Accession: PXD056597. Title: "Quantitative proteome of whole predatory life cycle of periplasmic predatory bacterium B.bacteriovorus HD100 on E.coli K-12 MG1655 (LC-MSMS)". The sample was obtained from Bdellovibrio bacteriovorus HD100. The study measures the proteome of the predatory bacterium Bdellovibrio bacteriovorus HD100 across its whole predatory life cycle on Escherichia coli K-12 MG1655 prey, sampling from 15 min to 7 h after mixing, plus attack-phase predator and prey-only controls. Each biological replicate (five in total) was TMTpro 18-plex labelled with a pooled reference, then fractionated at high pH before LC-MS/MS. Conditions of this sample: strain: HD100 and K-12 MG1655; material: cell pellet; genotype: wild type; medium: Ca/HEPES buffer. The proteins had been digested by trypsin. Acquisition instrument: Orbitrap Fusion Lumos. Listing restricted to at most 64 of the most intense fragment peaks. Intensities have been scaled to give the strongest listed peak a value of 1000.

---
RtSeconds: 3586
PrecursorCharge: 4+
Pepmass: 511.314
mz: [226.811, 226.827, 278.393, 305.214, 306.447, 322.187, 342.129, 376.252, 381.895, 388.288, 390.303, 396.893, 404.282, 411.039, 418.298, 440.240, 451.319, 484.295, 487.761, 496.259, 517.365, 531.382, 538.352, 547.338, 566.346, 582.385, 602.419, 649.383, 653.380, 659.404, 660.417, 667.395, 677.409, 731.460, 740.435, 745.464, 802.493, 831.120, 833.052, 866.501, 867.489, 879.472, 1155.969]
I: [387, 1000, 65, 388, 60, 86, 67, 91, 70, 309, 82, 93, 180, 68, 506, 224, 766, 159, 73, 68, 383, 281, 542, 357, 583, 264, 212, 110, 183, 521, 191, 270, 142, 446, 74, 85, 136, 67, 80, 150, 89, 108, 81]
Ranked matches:
1) [TMTpro]-LEIAK[TMTpro]PEDSK[TMTpro] [very high]
Mods: a TMTpro tag on the N-terminus, a TMTpro tag on K5 and a TMTpro tag on K10
Molecular formula: C73[13C]21H159N15[15N]6O27
Intensity explained: 46%
Backbone bonds with an ion: 8 of 9
From protein: Uncharacterized protein (Bd1601, Q6MMM5)
Organism: Bdellovibrio bacteriovorus
Stretches of unproven order: P6-E7
Ion assignments:
  451.319 y(1)+ +K[TMTpro]
  538.352 y(2)+ +S
  653.380 y(3)+ +D
  879.472 y(5)+ +PE
  440.240 y(5)++
  418.298 b(1)+ +[TMTpro]-L
  547.338 b(2)+ +E
  660.417 b(3)+ +I
  731.460 b(4)+ +A
  582.385 b(5)++ +K[TMTpro]
  390.303 a(1)+
  342.129 PED internal
  659.404 K[TMTpro]PE internal
  305.214 intact tag